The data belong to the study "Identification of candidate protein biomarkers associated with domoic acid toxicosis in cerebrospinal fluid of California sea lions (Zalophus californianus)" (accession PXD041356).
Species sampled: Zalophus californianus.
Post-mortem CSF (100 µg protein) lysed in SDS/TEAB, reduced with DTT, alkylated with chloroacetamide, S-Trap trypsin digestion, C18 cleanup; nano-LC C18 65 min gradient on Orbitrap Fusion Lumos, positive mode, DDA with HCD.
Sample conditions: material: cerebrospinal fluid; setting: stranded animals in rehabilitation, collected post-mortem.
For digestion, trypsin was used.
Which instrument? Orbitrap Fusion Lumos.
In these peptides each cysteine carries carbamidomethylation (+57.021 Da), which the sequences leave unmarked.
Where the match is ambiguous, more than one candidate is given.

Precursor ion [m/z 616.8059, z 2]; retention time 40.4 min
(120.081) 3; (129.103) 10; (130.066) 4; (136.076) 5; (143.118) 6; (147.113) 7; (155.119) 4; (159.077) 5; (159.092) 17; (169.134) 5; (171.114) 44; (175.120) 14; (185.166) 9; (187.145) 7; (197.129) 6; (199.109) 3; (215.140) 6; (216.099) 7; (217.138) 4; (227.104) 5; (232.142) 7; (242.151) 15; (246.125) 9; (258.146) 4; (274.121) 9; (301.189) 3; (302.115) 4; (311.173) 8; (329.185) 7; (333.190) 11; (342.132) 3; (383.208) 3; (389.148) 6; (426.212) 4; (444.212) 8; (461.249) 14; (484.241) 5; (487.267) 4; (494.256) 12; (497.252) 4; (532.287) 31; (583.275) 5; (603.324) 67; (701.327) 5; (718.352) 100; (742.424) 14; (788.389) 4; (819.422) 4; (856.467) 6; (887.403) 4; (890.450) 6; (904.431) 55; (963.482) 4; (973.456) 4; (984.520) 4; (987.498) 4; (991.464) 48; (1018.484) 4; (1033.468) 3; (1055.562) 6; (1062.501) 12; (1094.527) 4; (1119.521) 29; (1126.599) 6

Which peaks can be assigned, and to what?
y1 +R 175.120, y2 +G 232.142, y3 +T 333.190, y4 +Q 461.249, y5 +A 532.287, y6 +A 603.324, y7 +D 718.352, y8 +W 904.431, y9 +S 991.464, y10 +A 1062.501, y11 +G 1119.521, b2 +LG 171.114, b3 +A 242.151, b4 +S 329.185, b7 +WDA 701.327, y8-NH3 887.403, y9-H2O 973.456, b4-H2O 311.173, b5-H2O 497.252, a2 143.118, a4 301.189, internal AS 159.077, internal GAS 216.099, internal SW-CO 246.125, internal SW 274.121, internal WD 302.115, internal SWD 389.148, Imm-W 159.092

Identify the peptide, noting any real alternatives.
{"LGASWDAAQTGR": 0.99}

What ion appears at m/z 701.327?
m/z 701.327: b7, the first 7 residues (LGASWDA), charge 1+.

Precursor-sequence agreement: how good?
Computed m/z 616.8046, giving +2.2 ppm error.

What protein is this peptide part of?
Membrane protein MLC1 isoform X1 (MLC1, A0A6J2D7V4), residues 331 to 342.